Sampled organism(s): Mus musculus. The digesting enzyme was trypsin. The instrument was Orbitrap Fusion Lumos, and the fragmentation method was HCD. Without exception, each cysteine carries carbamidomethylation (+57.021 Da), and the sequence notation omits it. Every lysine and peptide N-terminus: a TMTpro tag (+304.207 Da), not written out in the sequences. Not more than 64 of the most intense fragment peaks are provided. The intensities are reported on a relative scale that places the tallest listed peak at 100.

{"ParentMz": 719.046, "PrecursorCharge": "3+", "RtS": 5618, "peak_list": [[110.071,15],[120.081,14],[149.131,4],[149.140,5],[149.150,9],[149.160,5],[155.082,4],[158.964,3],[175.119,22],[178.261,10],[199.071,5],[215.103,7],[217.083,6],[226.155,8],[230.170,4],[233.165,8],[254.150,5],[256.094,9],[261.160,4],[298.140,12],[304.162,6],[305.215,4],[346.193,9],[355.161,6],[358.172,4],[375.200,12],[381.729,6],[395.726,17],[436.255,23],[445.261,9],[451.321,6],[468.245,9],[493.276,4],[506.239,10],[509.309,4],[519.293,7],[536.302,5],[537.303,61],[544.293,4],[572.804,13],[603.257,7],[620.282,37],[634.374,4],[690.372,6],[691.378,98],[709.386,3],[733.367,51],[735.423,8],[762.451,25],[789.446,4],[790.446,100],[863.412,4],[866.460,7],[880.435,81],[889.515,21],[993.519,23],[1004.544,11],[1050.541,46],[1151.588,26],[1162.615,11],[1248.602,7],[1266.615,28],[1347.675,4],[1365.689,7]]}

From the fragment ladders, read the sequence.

Precursor at m/z 719.046 and 3+, hence neutral mass 2154.116 Da.

y series from the C-terminal end, starting value H2O + H+ (19.018):
y1 175.119: +156.101 = R
y2 304.162: +129.043 = E
y3 375.200: +71.038 = A
y4 506.239: +131.039 = M
y5 620.282: +114.043 = N
y6 733.367: +113.085 = L/I
y7 880.435: +147.068 = F
y8 993.519: +113.084 = L/I
y9 1050.541: +57.022 = G
y10 1151.588: +101.047 = T
y11 1266.615: +115.027 = D
y12 1365.689: +99.074 = V
Delta mass, final y ion to intact peptide (MH+): 789.43 = a stretch that the mass alone does not identify

Reading from the N-terminal end, the b series starts at a proton (1.007):
b1 436.255: +435.248 = M with the terminal +304.21
b2 537.303: +101.048 = T
b4 691.378: +154.075 = a gap (could be G + P, in either order)
b5 790.446: +99.068 = V
b6 889.515: +99.069 = V
b7 1004.544: +115.029 = D
b9 1162.615: +158.071 = a gap (could be A + S, or G + T, in either order)

The steps fix MT{154.075}VVDTGLFLNMAER, where a mass stands for residues that they leave open. L stands for leucine or isoleucine, which have the same mass.

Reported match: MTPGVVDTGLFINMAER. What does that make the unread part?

154.075 = PG (calculated 154.074)
Its calculated mass is 2154.114 Da, and the precursor gives 2154.116.

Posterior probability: 0.99
Peak labels:
ion	m/z
y1	175.12
y2	304.16
y3	375.20
y4	506.24
y5	620.28
y6	733.37
y7	880.44
y8	993.52
y9	1050.54
y10	1151.59
y11	1266.62
y12	1365.69
b1	436.26
b2	537.30
b4	691.38
b5	790.45
b6	889.52
b7	1004.54
b9	1162.62
y3-NH3	358.17
y5-NH3	603.26
y7-NH3	863.41
y11-H2O	1248.60
y12-H2O	1347.68
b2-H2O	519.29
a2	509.31
a5	762.45
internal PG	155.08
internal DT-H2O	199.07
internal VD	215.10
internal DT	217.08
internal LF-CO	233.17
internal PGV	254.15
internal LF	261.16
internal PGVVD	468.25
immonium F	120.08
intact tag	305.22